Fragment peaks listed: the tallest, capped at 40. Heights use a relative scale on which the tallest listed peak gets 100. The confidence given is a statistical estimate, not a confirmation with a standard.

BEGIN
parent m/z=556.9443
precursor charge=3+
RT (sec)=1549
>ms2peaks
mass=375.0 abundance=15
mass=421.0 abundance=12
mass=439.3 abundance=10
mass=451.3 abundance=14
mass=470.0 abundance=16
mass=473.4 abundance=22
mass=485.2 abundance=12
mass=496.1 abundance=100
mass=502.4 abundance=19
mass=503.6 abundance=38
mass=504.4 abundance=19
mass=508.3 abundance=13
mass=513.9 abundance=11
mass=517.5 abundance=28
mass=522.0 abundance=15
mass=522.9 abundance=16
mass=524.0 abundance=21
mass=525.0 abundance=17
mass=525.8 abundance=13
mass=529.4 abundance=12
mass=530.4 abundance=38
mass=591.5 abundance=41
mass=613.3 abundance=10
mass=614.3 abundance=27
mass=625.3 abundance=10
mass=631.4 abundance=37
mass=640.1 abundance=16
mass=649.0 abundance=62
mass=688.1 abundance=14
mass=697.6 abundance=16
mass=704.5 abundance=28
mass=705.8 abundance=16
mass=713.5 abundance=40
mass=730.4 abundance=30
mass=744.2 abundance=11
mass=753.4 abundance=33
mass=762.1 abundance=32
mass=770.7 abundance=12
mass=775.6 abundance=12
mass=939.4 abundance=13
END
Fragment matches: y4 503.6; y5 631.4; y6 730.4; y8++ 473.4; y9++ 522.9; y10++ 591.5; y11++ 649.0; y12++ 713.5; y13++ 770.7; b5 625.3; b8 939.4; b12++ 697.6; b13++ 762.1; y5-H2O 613.3; y5-NH3 614.3
Call: [Formyl]-TNEDHVSQVQKVEK, probability 0.85; alternatively T[Formyl]NEDHVSQVQKVEK, probability 0.05
These differ only in where the modification sits.
Elemental formula: C69H113N21O27 | Precursor error: -0.2 ppm | Bond coverage: 11 of 13 | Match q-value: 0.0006 | Order taken from the database: S7-Q8, K11-V12

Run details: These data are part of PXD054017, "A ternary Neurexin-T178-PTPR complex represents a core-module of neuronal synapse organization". Species in the dataset: Mus musculus and Rattus norvegicus. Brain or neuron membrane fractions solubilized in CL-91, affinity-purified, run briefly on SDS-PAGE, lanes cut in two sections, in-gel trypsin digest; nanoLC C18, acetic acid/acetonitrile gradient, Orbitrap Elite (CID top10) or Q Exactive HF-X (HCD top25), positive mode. The sample: material: brain membrane fraction; treatment: affinity purification with anti-RTN4R; method: Orbitrap Elite, CID top10. The digest was prepared with trypsin. Fragments were measured at unit resolution, so match them within 0.5 m/z.